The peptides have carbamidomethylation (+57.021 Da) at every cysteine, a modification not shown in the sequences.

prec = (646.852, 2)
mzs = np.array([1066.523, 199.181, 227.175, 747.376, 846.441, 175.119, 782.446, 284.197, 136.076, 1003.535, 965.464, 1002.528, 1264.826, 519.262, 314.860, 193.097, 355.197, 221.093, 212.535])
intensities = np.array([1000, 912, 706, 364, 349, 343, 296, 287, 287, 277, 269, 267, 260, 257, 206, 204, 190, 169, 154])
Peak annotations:
519.26,y4
747.38,y6
846.44,y7
1066.52,y9
227.18,b2
284.20,b3
355.20,y3-NH3
782.45,y7-CH4SO
1002.53,y9-CH4SO
199.18,a2
193.10,internal GY-CO
221.09,internal GY
136.08,imm(Y)
1003.54,y9-CH4SO+i
Candidate: ILGYVVEM(ox)QPK
Conf.: 70%
Could also be: ILGYVVEMQP(ox)K (5%)
Neutral mass: 1291.689 Da

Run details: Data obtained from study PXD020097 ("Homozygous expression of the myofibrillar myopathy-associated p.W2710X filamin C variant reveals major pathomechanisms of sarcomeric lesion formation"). Taxon: Mus musculus. Recorded for this sample: material: soleus muscle fiber sarcoplasm, laser-microdissected; extract: tryptic digest. Proteins were digested with trypsin. Recorded on Q Exactive.